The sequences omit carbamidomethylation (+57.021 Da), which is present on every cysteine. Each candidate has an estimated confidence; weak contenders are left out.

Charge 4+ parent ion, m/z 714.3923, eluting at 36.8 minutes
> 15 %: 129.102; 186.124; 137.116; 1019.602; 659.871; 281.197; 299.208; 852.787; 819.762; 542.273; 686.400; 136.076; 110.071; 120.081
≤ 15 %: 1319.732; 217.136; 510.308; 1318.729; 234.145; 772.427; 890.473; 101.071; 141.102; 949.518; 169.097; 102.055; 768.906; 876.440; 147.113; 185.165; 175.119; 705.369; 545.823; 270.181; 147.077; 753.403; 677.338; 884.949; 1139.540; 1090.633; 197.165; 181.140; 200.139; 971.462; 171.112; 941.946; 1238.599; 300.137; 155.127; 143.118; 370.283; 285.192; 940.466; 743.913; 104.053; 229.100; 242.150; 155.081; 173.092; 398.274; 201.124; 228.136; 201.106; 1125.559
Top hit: GKIVAERPGTNSTGPAPMAPPRAPGPLSK, probability 90%
Mods: none
Formula: C124H208N38O37S
Calculated mass: 2853.5283 Da
Precursor error: +4.1 ppm
Matched intensity: 64%
Cleavages seen: 10 of 28
From protein: Transcription intermediary factor 1-beta (TRIM28, Q13263)
Protein positions: 406-434
Organism: Homo sapiens
Order not shown by the fragments: G1-K2, A5-T13, P15-A16, P17-M18, P20-L27
Fragment annotation:
- imm(E), 102.055
- imm(M), 104.053
- y1-H2O, 129.102
- b3-H2O²⁺, 141.102
- internal VA-CO, 143.118
- y1, 147.113
- internal PG, 155.081
- b2-NH3, 169.097
- internal VA, 171.112
- b2, 186.124
- internal PM-CO, 201.106
- internal LS, 201.124
- internal PM, 229.100
- y2, 234.145
- y5-H2O²⁺, 242.150
- b3-H2O, 281.197
- b3, 299.208
- internal APM, 300.137
- a4, 370.283
- b4, 398.274
- y10²⁺, 510.308
- y11²⁺, 545.823
- y13²⁺, 659.871
- y15²⁺, 743.913
- b16²⁺, 768.906
- y16²⁺, 772.427
- y25³⁺, 819.762
- y26³⁺, 852.787
- y27³⁺, 890.473
- y10, 1019.602
- y11, 1090.633
- y13, 1318.729
- y13 iso1, 1319.732

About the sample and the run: Origin (species): Homo sapiens. Fragmentation was carried out by HCD.